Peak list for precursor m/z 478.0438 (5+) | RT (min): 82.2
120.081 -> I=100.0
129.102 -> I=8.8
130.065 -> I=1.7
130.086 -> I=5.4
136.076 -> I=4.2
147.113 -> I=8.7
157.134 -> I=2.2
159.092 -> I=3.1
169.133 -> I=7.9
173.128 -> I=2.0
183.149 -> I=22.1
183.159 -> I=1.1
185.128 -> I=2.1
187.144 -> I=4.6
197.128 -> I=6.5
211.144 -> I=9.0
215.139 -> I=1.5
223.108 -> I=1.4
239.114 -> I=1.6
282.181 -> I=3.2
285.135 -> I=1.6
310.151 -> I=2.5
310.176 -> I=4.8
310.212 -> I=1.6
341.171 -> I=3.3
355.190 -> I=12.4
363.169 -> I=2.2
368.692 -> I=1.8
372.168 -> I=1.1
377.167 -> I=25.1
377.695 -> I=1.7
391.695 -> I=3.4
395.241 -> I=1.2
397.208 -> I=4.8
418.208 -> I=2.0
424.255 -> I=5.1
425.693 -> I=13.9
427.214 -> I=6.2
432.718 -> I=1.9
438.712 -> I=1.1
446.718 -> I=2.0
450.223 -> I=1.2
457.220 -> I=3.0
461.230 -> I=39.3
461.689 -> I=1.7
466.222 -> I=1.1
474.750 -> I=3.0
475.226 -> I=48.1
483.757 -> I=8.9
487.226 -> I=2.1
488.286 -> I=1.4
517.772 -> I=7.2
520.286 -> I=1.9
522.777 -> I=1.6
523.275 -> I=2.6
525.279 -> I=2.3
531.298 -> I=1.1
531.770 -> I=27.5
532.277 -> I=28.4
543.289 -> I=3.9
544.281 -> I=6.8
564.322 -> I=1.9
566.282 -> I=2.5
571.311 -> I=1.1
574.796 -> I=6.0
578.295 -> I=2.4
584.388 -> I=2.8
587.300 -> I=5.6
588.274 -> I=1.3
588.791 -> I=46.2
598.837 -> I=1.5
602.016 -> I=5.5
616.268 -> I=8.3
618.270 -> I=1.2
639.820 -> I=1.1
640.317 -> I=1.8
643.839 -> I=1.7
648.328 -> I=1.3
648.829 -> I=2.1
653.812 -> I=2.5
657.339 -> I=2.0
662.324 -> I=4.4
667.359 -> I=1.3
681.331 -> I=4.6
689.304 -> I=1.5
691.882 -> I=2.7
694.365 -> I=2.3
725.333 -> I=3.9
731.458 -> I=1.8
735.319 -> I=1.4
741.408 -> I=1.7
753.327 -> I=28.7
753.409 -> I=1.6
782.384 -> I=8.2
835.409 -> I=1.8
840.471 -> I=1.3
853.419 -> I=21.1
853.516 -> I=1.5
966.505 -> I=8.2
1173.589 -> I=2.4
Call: [Carbamidomethyl]-RGSEEHPVINFPLATHFSYK
Reliability: tentative, 55%
Lower-ranked matches: RGSE[Carbamidomethyl]EHPVINFPLATHFSYK - speculative, 10%; anything else - speculative, 35%
The fragments leave the site open.
Measured neutral mass: 2385.183 Da
Assignments under the best match: 120.08 is F immonium, 129.10 is y1-18, 130.09 is y1-17, 136.08 is Y immonium, 147.11 is y1, 157.13 is internal LA-28, 169.13 is internal PV-28, 183.15 is internal PL-28, 185.13 is internal LA, 197.13 is internal PV, 211.14 is internal PL, 239.11 is internal TH, 282.18 is internal PLA, 285.14 is internal HF, 310.15 is internal ATH, 310.18 is y2, 310.21 is internal PVI, 341.17 is y5^2, 355.19 is y9^3, 372.17 is internal HFS, 377.17 is b6^2, 391.70 is y6^2, 397.21 is y3, 418.21 is y7-18^2, 424.26 is internal PVIN, 425.69 is b7^2, 427.21 is y7^2, 457.22 is internal ATHF, 466.22 is b8-18^2, 474.75 is y8-18^2, 475.23 is b8^2, 483.76 is y8^2, 487.23 is b4, 520.29 is internal PLATH, 523.28 is y9-18^2, 531.77 is b9^2, 532.28 is y9^2, 544.28 is y4, 588.27 is a5, 588.79 is b10^2, 616.27 is b5, 653.81 is b11-17^2, 662.32 is b11^2, 667.36 is internal PLATHF, 681.33 is y5, 725.33 is a6, 735.32 is b6-18, 753.33 is b6, 782.38 is y6, 835.41 is y7-18, 853.42 is y7, 966.51 is y8

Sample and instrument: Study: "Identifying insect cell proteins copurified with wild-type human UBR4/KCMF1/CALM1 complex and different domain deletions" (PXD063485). The analysed material came from Trichoplusia ni. Recorded for this sample: strain: High Five cells; material: purified recombinant human UBR4/KCMF1/CALM1 complex with copurified insect proteins; extract: HisTrap affinity and size-exclusion purification. Cleavage enzyme: trypsin. The fragmentation method was HCD, and the measurements were made on Orbitrap Exploris 480.